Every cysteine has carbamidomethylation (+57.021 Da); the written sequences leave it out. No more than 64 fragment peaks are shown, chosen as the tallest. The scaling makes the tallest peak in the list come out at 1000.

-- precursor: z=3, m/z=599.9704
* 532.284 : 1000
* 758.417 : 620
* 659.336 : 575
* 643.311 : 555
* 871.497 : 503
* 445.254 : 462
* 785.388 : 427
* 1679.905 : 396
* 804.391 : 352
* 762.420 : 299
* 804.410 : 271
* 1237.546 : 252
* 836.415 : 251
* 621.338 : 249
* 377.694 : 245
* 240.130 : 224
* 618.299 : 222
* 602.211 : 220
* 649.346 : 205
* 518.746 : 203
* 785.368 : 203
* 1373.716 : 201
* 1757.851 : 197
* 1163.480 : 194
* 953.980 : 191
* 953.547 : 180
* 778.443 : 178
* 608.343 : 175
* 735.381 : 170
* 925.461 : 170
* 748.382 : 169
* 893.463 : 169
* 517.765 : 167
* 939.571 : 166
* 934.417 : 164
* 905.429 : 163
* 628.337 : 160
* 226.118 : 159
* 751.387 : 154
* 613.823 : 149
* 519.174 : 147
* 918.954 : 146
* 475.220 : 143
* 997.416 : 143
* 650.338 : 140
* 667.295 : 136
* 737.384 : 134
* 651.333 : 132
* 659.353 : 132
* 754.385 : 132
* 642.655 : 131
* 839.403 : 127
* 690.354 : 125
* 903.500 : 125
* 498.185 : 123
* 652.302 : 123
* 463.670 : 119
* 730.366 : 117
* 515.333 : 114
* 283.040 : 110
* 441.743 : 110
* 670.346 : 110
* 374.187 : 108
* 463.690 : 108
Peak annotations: y4 = 445.254, y5 +S = 532.284, y7^2 +SQ = 374.187, y8 +G = 804.391, y9 +T = 905.429, y10^2 +M = 518.746, b5 = 649.346, b6 +L = 762.420, b7 +M = 893.463, b14^2 = 748.382, y6-17 = 643.311, b9-17^2 = 517.765, internal-ELMT = 475.220
Best hit: KLFMELMTGSQSAAQR (99%)
Calculated monoisotopic mass: 1796.8913 Da
Error: -1.1 ppm
Intensity explained: 28%
Cleavages seen: 8 of 15
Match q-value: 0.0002
From protein: Multifunctional fatty acid oxidation complex subunit alpha FadJ (fadJ, A0A0H3CEI3)
Residues: 265-280
Taxon: Caulobacter vibrioides
Order not shown by the fragments: K1-E5, S10-Q11, Q15-R16

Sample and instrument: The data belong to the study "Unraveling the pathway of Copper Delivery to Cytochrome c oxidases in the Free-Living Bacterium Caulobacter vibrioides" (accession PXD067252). The sample was prepared from Caulobacter vibrioides NA1000. The peptides result from digestion with trypsin. Run on timsTOF Pro.